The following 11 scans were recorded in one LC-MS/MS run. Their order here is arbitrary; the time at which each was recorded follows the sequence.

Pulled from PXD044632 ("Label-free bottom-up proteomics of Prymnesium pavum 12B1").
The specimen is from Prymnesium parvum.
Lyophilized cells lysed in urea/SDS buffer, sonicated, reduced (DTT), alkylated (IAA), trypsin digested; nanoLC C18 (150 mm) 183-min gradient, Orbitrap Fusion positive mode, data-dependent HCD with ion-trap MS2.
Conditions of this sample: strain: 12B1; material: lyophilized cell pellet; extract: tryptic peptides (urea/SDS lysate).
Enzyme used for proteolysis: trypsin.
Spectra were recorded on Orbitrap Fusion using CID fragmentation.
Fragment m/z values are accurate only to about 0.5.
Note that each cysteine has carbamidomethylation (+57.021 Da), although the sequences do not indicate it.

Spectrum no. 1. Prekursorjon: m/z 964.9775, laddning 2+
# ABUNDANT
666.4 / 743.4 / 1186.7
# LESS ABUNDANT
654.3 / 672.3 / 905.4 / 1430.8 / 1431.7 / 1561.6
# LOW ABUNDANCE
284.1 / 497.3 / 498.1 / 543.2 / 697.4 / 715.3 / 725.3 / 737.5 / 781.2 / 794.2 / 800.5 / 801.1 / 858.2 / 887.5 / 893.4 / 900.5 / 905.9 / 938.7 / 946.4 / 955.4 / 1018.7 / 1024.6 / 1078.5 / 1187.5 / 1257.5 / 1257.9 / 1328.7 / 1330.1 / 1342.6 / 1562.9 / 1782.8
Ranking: {"EAEEAAAAPALPAQDFSLK": 0.99}
Annotation: b7-H2O at 654.3; b7 at 672.3; a8 at 715.3; b8-H2O at 725.3; y6 at 737.5; b8 at 743.4; y16^2 at 800.5; y8-H2O at 887.5; b10-H2O at 893.4; y18^2 at 900.5; y8 at 905.4; y9 at 1018.7; b11 at 1024.6; y11 at 1186.7; y11 13C at 1187.5; y12 at 1257.9; y13 at 1328.7; b18 at 1782.8
Retention time: 87.1 min

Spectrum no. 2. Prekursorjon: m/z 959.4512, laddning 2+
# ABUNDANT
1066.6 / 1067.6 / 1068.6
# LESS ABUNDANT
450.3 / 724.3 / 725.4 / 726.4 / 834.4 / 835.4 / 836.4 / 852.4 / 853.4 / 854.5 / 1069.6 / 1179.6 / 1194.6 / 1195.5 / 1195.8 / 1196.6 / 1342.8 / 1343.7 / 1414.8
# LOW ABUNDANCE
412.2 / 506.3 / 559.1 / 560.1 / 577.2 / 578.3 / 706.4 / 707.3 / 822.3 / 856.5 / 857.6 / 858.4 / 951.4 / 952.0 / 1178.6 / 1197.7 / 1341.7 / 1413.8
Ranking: {"FEGGDAFQPLMFQTTTK": 0.99}
Annotation: y4 at 450.3; b5 at 506.3; b6-H2O at 559.1; b6 at 577.2; y5 at 578.3; b7-H2O at 706.4; b7 at 724.3; y6 at 725.4; b8-H2O at 834.4; b8-NH3 at 835.4; b8 at 852.4; y7 at 856.5; y7 13C at 857.6; y9 at 1066.6; y10 at 1194.6; y11 at 1341.7
Retention time: 101.6 min

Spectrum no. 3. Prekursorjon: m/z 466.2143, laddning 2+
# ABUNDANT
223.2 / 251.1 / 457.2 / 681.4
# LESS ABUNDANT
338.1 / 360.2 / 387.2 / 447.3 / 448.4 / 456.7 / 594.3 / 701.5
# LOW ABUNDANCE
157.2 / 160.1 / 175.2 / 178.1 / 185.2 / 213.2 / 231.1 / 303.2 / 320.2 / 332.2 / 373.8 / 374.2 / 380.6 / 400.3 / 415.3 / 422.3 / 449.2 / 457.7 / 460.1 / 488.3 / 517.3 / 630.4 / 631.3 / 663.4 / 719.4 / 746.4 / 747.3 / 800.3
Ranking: {"SYSFSGQR": 0.99}
Annotation: y1-H2O at 157.2; y1 at 175.2; a2 at 223.2; b2 at 251.1; y2 at 303.2; b3-H2O at 320.2; b3 at 338.1; y3 at 360.2; y4 at 447.3; precursor-H2O^2 at 457.2; y5 at 594.3; y6-H2O at 663.4; y6 at 681.4
Retention time: 33.2 min

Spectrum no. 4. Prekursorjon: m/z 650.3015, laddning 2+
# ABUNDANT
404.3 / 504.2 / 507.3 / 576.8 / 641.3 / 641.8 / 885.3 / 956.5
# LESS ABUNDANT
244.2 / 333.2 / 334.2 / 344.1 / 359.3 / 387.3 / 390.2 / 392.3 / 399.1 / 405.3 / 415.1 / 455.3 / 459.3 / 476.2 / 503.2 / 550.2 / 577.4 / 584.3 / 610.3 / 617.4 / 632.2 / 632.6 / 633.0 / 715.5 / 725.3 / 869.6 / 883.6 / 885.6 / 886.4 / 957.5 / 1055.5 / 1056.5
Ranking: {"FPVACDAFSASK": 0.99}
Annotation: b3 at 344.1; a4 at 387.3; y4 at 392.3; b4 at 415.1; y11^2 at 576.8; y6 at 610.3; precursor-H2O^2 at 641.3; y7 at 725.3; y8 at 885.3; y9 at 956.5; y9 13C at 957.5; y10 at 1055.5; y10 13C at 1056.5
Retention time: 71.2 min

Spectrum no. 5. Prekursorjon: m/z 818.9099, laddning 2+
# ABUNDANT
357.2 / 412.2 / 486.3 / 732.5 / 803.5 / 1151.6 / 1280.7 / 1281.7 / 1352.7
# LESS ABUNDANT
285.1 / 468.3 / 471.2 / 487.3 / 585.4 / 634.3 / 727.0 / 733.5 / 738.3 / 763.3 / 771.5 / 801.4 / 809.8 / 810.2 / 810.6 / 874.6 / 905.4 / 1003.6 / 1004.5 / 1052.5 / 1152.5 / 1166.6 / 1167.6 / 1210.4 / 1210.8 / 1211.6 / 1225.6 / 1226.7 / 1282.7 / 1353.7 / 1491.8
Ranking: {"GQVADYEAAFVEPLK": 0.99}
Annotation: b3 at 285.1; y3 at 357.2; y4-H2O at 468.3; b5 at 471.2; y4 at 486.3; y4 13C at 487.3; y5 at 585.4; b6 at 634.3; y6 at 732.5; y6 13C at 733.5; b7 at 763.3; y7 at 803.5; precursor-H2O^2 at 810.2; y8 at 874.6; b9 at 905.4; y9 at 1003.6; y9 13C at 1004.5; b10 at 1052.5; b11 at 1151.6; b11 13C at 1152.5; y10 at 1166.6; b12 at 1280.7; y11 at 1281.7; y11 13C at 1282.7; y12 at 1352.7; y12 13C at 1353.7
Retention time: 94.6 min

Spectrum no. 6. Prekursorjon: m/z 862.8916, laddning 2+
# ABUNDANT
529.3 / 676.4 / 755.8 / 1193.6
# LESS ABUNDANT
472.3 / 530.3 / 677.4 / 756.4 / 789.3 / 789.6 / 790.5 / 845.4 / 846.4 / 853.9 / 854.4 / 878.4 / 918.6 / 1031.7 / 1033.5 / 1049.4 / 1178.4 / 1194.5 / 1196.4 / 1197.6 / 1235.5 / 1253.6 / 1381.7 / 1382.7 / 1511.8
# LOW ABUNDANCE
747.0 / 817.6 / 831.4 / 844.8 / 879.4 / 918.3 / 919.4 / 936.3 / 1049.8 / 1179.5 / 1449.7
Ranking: {"TLEGMCDELFGPVEK": 0.99}
Annotation: y4 at 472.3; y5 at 529.3; y5 13C at 530.3; y6 at 676.4; y6 13C at 677.4; y13-H2O^2 at 747.0; y13^2 at 755.8; b7-H2O at 789.3; precursor-H2O^2 at 853.9; b8-H2O at 918.3; y8 at 918.6; b8 at 936.3; y9 at 1033.5; b9 at 1049.4; b10-H2O at 1178.4; b10-H2O 13C at 1179.5; y10 at 1193.6; y10 13C at 1194.5; b10 at 1196.4; b10 13C at 1197.6; b11-H2O at 1235.5; b11 at 1253.6; y12 at 1381.7; y12 13C at 1382.7; b13 at 1449.7
Retention time: 102.2 min

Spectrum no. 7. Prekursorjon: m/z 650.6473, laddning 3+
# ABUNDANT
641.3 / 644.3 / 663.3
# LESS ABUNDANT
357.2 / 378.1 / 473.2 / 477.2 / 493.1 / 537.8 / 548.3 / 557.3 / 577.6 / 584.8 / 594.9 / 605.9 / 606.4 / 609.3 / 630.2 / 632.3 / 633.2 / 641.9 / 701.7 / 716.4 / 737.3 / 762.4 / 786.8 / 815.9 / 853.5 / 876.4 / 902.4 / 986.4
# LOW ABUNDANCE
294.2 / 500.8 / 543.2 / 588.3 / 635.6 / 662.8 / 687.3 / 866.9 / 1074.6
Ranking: {"SDVHGLPPAAENVDAVCAK": 0.99}
Annotation: y3 at 378.1; b10^2 at 473.2; y4 at 477.2; b11^2 at 537.8; y5 at 548.3; b12^2 at 594.9; b6 at 609.3; b13^2 at 644.3; y6 at 663.3; b14^2 at 701.7; b15^2 at 737.3; y7 at 762.4; b16^2 at 786.8; b17^2 at 866.9; y8 at 876.4; b18^2 at 902.4; b11 at 1074.6
Retention time: 61.4 min

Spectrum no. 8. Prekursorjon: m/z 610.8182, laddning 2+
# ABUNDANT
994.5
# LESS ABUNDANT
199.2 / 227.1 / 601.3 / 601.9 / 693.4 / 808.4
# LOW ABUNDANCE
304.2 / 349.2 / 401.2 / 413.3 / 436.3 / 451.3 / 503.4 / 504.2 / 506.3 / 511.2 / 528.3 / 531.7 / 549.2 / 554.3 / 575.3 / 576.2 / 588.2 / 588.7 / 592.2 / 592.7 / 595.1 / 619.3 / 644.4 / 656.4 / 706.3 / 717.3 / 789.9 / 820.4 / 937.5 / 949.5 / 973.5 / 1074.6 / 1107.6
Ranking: {"ILGEDGSLSTTK": 0.99}
Annotation: a2 at 199.2; b2 at 227.1; y3 at 349.2; b4 at 413.3; y4 at 436.3; b5-NH3 at 511.2; b5 at 528.3; y5 at 549.2; y11^2 at 554.3; precursor-H2O^2 at 601.9; y6-NH3 at 619.3; a7 at 644.4; y7 at 693.4; y8 at 808.4; y9 at 937.5; b10 at 973.5; y10 at 994.5; b11 at 1074.6; y11 at 1107.6
Retention time: 50.9 min

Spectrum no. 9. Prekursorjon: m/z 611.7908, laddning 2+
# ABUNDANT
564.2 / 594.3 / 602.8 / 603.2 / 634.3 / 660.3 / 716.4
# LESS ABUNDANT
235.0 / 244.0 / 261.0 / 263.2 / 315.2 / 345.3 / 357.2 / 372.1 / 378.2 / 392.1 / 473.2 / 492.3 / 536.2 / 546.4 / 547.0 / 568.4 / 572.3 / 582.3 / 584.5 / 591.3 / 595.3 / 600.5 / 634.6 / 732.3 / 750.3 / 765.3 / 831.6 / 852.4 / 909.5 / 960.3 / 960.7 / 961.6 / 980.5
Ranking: {"MMEDGSVKPTK": 0.99}
Annotation: a2 at 235.0; b2 at 263.2; y3 at 345.3; b3 at 392.1; y4 at 473.2; a5 at 536.2; y10^2 at 546.4; b5 at 564.2; y5 at 572.3; precursor-H2O^2 at 603.2; y7 at 716.4; b7-H2O at 732.3; b7 at 750.3; y8 at 831.6; y9 at 960.7; y9 13C at 961.6
Retention time: 20.0 min

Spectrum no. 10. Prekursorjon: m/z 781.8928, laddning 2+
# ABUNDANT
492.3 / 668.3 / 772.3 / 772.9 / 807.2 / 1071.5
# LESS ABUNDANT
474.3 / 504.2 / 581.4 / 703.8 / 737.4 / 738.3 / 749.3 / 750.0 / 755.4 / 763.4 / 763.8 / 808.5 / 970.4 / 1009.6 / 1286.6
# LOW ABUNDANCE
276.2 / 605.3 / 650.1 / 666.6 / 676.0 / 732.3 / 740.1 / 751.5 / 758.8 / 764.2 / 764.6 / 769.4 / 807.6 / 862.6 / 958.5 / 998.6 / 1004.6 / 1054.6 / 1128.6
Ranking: {"VGAPTQM(+15.99)EQLPTFK": 0.99}
Annotation: y2-H2O at 276.2; y4-H2O at 474.3; y4 at 492.3; y5 at 605.3; y11^2 at 668.3; y12^2 at 703.8; y13^2 at 732.3; precursor-H2O^2 at 772.9; y7 at 862.6; b9 at 958.5; y8 at 1009.6; b10-NH3 at 1054.6; b10 at 1071.5
Retention time: 69.4 min

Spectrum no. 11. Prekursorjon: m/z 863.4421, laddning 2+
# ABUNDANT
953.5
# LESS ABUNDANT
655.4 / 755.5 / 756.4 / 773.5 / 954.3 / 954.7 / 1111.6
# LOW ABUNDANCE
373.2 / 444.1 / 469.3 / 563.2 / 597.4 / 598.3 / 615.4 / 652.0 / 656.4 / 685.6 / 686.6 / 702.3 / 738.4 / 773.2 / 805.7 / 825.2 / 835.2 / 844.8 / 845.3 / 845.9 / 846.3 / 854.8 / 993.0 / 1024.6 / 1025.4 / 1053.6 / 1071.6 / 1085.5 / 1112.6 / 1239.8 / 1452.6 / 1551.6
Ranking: {"TLANSQSAPSNPNAVVR": 0.99}
Annotation: y3 at 373.2; b5-H2O at 469.3; b6-H2O at 597.4; b6 at 615.4; y6 at 655.4; y6 13C at 656.4; b7 at 702.3; b8-H2O at 755.5; y15^2 or b8-NH3 at 756.4; b8 at 773.5; y9 at 953.5; y9 13C at 954.3; y10 at 1024.6; y10 13C at 1025.4; b11-H2O at 1053.6; b11 at 1071.6; y11 at 1111.6; y11 13C at 1112.6; y12 at 1239.8; b15 at 1452.6
Retention time: 44.0 min